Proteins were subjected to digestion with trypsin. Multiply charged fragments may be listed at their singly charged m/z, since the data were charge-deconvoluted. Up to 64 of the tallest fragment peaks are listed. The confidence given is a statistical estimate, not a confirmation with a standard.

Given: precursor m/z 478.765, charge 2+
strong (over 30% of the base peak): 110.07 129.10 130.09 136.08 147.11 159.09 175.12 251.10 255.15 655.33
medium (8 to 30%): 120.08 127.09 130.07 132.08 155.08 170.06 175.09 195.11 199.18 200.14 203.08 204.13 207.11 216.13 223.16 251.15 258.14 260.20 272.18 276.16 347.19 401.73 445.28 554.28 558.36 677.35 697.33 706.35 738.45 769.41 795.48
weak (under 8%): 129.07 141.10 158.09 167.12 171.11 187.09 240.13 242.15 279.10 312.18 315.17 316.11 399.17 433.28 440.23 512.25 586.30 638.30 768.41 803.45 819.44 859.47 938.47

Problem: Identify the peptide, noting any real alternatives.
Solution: PGPM(ox)LGQLK
How sure: 0.98

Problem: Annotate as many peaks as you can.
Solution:
  127.09 a2
  129.10 y1-H2O
  130.09 y1-NH3
  147.11 y1
  155.08 b2
  260.20 y2
  399.17 b4
  401.73 y7^2
  445.28 y4
  512.25 b5
  558.36 y5
  697.33 b7
  738.45 y7-CH4SO
  795.48 y8-CH4SO
  859.47 y8

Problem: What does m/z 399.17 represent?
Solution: Peak m/z 399.17 -> b4: the first 4 residues (PGPM), charge 1+.

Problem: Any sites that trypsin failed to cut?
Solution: Missed sites: 0.

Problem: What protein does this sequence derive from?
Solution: Zinc phosphodiesterase ELAC protein 2 (LOC118281764, A0A9R0DKD7, Spodoptera frugiperda), residues 313 to 321 (shared; other genes: 2).